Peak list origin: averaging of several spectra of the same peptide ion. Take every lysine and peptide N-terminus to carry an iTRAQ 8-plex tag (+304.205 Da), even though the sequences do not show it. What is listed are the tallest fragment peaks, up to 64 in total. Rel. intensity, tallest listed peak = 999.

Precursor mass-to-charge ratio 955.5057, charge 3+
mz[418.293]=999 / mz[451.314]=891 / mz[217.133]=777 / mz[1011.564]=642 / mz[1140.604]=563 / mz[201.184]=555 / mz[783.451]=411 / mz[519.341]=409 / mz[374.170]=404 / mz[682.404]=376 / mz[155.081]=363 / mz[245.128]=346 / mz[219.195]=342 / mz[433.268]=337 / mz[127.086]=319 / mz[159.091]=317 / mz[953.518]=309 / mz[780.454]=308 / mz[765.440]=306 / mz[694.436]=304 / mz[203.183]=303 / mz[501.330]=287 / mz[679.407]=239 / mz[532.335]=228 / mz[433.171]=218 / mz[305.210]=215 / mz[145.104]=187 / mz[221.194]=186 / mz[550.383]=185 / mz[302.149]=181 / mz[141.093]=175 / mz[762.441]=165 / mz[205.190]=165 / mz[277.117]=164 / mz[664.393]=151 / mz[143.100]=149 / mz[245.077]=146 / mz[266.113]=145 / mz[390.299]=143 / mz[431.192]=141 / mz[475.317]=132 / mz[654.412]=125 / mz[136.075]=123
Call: LTYTLDEIEGPFEVGSDGSVK
Estimated confidence: 99%
PTMs: only the fixed ones; Elemental formula: C114[13C]14H202N28[15N]2O43; Matched intensity: 69%; Bonds covered: 10 of 20; Source protein: Oxygen-evolving enhancer protein 1-2, chloroplastic (PSBO2, Q9S841); Species: Arabidopsis thaliana; Order taken from the database: L5-D6, I8-V14, G15-D17, G18-S19
Annotation: internal GP-CO 127.09 | imm. Y 136.08 | internal GP 155.08 | internal PF-CO 217.13 | internal DE 245.08 | internal PF 245.13 | internal FE 277.12 | internal GPF 302.15 | whole tag 305.21 | internal PFE 374.17 | a1 390.30 | b1 418.29 | internal EGPF 431.19 | y1 451.31 | b2-H2O 501.33 | b2 519.34 | y2 550.38 | a3 654.41 | b3-H2O 664.39 | b3 682.40 | y4 694.44 | b4-H2O 765.44 | b4 783.45 | y7 953.52 | b6 1011.56 | b7 1140.60

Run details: Sample species: Arabidopsis thaliana. Fragmentation was carried out by HCD.